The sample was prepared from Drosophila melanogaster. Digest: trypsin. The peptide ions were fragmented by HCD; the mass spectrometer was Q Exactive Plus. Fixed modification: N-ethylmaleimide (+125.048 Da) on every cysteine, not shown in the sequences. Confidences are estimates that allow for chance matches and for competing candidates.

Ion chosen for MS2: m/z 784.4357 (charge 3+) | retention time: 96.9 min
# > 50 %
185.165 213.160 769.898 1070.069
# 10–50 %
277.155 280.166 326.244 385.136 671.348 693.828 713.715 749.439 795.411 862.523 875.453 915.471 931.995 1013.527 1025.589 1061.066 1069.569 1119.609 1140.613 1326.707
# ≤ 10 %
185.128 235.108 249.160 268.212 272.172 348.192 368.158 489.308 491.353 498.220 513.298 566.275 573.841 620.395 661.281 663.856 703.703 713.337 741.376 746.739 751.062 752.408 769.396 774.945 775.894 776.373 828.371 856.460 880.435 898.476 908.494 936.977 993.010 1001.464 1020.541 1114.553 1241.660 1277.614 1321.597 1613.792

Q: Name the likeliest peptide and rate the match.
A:
- IVLYIK[Label:13C(6)15N(2)]EDQTDYLEESK[Label:13C(6)15N(2)]IK[Label:13C(6)15N(2)] (99%)

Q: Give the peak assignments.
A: {"a2": 185.165, "b2": 213.160, "int LY-CO": 249.160, "y2": 268.212, "int LY": 277.155, "b3": 326.244, "b4": 489.308, "y4": 491.353, "y8++": 513.298, "y5": 620.395, "b11++": 663.856, "y17+++": 713.715, "y18+++": 746.739, "y6": 749.439, "y7": 862.523, "y14++": 875.453, "y15++": 931.995, "y16++": 1013.527, "y8": 1025.589, "y17-H2O++": 1061.066, "y17++": 1070.069, "y18++": 1119.609, "y9": 1140.613, "y10": 1241.660, "b11": 1326.707, "y13": 1613.792}